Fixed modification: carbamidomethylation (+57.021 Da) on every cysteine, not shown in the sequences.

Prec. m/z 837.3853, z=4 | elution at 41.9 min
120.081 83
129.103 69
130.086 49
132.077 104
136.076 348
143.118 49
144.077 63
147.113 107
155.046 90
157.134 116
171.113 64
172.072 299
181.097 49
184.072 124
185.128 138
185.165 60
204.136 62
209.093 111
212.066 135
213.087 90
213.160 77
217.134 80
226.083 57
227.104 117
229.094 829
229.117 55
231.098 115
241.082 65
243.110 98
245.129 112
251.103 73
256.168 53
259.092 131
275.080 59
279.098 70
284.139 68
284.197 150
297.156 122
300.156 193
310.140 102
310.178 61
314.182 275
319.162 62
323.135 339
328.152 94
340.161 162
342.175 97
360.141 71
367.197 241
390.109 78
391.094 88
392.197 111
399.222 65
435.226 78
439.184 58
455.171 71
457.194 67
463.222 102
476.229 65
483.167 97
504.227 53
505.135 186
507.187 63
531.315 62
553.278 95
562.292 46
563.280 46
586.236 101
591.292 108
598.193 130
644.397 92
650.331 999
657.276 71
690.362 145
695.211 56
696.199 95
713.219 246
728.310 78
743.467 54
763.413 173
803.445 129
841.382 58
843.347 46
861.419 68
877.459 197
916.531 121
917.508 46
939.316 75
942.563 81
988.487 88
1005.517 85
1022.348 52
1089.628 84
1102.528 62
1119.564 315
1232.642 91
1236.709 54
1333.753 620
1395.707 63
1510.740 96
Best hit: (pyro)-QPNCDDPETEEAALVAIDYINQNLPWGYK
Estimated confidence: very strong, 99%
Also possible: none
Modified residues: cyclisation to pyroglutamate on the N-terminus
Formula: C148H216N36O51S
Monoisotopic mass: 3345.5136 Da
Precursor error: -0.4 ppm
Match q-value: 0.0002
From protein: Alpha-2-HS-glycoprotein (AHSG, P02765)
Organism: Homo sapiens
Order taken from the database: Q1-P2, P7-E8, T9-I17
Fragment assignments: 650.331 = y5, 136.076 = imm Y, 323.135 = b3, 1119.564 = y9, 713.219 = b6, 367.197 = y3, 877.459 = y7, 300.156 = int AID, 505.135 = int NCDD, 763.413 = y6, 284.197 = int ALV, 598.193 = b5, 209.093 = b2, 147.113 = y1, 463.222 = int AIDY, 310.140 = int PET-H2O, 586.236 = int PETEE, 483.167 = b4, 1510.740 = y12, 553.278 = y4, 696.199 = b6-NH3, 328.152 = int PET, 1232.642 = y10, 391.094 = int CDD, 988.487 = y8-NH3, 1005.517 = y8, 390.109 = int NCD, 939.316 = b8, 455.171 = a4, 657.276 = int PETEEA, 360.141 = int ETE, 129.103 = y1-H2O, 457.194 = int PETE, 399.222 = int VAID, 1395.707 = y11, 1102.528 = y9-NH3, 310.178 = y2, 695.211 = b6-H2O, 256.168 = int AAL, 504.227 = int PWGY, 1022.348 = b9-H2O, 130.086 = y1-NH3, 181.097 = a2

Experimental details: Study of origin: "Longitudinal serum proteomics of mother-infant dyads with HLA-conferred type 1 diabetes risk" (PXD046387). Source organism: Homo sapiens. Cleavage enzyme: trypsin. Tandem mass spectra were obtained on Q Exactive HF by means of HCD fragmentation.